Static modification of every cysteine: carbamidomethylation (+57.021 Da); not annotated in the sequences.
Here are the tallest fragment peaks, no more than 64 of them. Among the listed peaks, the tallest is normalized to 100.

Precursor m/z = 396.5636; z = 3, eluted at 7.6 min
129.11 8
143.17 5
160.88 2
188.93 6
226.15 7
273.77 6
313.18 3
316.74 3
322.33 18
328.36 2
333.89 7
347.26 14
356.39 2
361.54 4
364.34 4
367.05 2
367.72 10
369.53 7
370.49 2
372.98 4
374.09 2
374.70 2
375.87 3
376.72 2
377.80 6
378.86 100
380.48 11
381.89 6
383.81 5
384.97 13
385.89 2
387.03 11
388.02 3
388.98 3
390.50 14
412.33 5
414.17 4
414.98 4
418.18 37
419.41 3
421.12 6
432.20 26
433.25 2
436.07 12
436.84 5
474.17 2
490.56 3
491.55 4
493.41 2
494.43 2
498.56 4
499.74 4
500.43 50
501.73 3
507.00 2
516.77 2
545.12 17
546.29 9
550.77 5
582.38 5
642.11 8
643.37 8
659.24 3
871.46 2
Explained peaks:
188.93,b2
322.33,y6^2
347.26,y3
367.72,y10^3
378.86,y7^2
390.50,p-H2O^3
414.17,b4-H2O
418.18,y4
432.20,b4
433.25,b4 isotope
436.07,y8^2
500.43,y9^2
545.12,b5
550.77,y10^2
642.11,b6
643.37,y6
871.46,y8
Candidate: STKDIPKATAR - confident
Modified residues: none; Formula: C50H90N16O17; Precursor error: +1.7 ppm; Explained intensity: 62%; Cleavages seen: 8 of 10; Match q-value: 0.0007; Protein's organism: Trichococcus patagoniensis; Precursor neutral mass: 1186.669 Da; Residues whose order the peaks leave open: T9-R11

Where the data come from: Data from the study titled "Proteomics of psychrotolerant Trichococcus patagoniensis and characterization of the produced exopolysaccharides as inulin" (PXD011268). Source organism: Trichococcus patagoniensis. Recorded for this sample: strain: DSM 18806T; material: cells; treatment: growth at 0 °C; extract: French press lysate, in-gel tryptic digest; fraction: gel slice d. The peptides result from digestion with trypsin. Data were collected with CID fragmentation on LTQ Orbitrap. Low-resolution MS/MS; allow 0.5 m/z on fragment masses.